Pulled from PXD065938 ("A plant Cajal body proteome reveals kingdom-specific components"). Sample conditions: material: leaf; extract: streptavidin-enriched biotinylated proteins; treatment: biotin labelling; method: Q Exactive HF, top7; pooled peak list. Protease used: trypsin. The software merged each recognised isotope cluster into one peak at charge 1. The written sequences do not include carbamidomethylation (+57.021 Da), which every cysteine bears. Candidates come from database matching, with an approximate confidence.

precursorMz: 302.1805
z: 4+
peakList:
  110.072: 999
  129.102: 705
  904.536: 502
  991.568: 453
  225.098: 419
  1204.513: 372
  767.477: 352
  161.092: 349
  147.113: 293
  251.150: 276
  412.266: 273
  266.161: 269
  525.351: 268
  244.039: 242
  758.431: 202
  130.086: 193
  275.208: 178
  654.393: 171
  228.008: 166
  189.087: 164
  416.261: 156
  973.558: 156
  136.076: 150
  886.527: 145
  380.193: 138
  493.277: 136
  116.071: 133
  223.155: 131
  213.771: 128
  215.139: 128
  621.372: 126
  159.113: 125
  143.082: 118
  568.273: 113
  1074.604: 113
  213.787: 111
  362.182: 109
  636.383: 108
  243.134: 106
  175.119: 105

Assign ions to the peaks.
  110.07 imm. H
  129.10 y1-H2O
  130.09 y1-NH3
  147.11 y1
  161.09 internal TS-CO
  189.09 internal TS
  215.14 b2
  223.16 internal HL-CO
  225.10 internal SH
  243.13 internal LE
  251.15 internal HL
  266.16 internal HK
  275.21 y2
  362.18 internal HLE-H2O
  380.19 internal HLE
  412.27 y3
  493.28 internal HLEL
  525.35 y4
  636.38 y5-H2O
  654.39 y5
  767.48 y6
  886.53 y7-H2O
  904.54 y7
  973.56 y8-H2O
  991.57 y8
  1074.60 y9-H2O

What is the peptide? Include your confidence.
LTSHLELHKK
ID confidence: 0.99

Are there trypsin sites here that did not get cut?
Yes; the enzyme missed 1, after K9.

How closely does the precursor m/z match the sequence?
m/z (calc) = 302.1805; error = +0.1 ppm.

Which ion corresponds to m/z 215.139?
The signal at m/z 215.139 is annotated b2: the first 2 residues (LT), charge 1+.

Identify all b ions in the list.
b2.